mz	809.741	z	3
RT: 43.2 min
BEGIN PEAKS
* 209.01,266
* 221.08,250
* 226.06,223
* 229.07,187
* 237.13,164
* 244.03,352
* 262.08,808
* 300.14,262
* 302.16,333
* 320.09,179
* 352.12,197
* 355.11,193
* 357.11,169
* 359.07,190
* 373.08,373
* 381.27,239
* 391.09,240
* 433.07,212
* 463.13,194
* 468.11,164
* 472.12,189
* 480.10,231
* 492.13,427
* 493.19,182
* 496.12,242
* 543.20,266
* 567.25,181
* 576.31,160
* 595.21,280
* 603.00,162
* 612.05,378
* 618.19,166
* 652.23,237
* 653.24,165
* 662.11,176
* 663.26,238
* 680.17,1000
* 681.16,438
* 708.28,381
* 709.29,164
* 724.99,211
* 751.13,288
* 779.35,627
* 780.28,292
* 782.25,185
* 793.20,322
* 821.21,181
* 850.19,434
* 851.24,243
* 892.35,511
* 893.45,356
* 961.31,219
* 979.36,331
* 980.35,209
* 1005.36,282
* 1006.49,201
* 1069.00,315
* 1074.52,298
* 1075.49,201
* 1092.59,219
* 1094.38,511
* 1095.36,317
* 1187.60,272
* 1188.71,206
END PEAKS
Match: ALDQDHVLISLKDEGIGMTEDK (99%)
Modified residues: none
Calculated monoisotopic mass: 2426.1999 Da
Share of listed intensity explained: 58%
Cleavages seen: 14 of 21
From protein: Sporulation kinase E (kinE, O31661)
Measured neutral mass: 2426.201 Da
Order not fixed by the main ion series: A1-D3, Q4-D5, H6-V7, I16-M18, D21-K22
Fragment annotation:
m/z 262.08: y2
m/z 391.09: y3
m/z 492.13: y4
m/z 793.20: y7
m/z 850.19: y8
m/z 979.36: y9
m/z 1094.38: y10
m/z 612.05: y11^2
m/z 300.14: b3
m/z 543.20: b5
m/z 779.35: b7
m/z 892.35: b8
m/z 1005.36: b9
m/z 1092.59: b10
m/z 724.99: b13^2
m/z 244.03: y2-H2O
m/z 373.08: y3-H2O
m/z 961.31: y9-H2O
m/z 652.23: a6
m/z 662.11: b6-H2O or y6-H2O
m/z 663.26: b6-NH3 or y6-NH3
m/z 680.17: y6 or b6
m/z 1074.52: b20-H2O^2 or b10-H2O
m/z 493.19: y4 13C
m/z 780.28: b7 13C
m/z 851.24: y8 13C
m/z 893.45: b8 13C
m/z 980.35: y9 13C
m/z 1006.49: b9 13C
m/z 1095.36: y10 13C

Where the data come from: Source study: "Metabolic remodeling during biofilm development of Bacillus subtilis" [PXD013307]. The sample originates from Bacillus subtilis subsp. subtilis NCIB 3610 = ATCC 6051 = DSM 10. Recorded for this sample: strain: NCIB 3610; material: pellicle biofilm cells; time: 28 h. Peptides were generated by digestion with trypsin. Method used for fragmentation: HCD. Expect fragment mass errors of up to 0.5 m/z.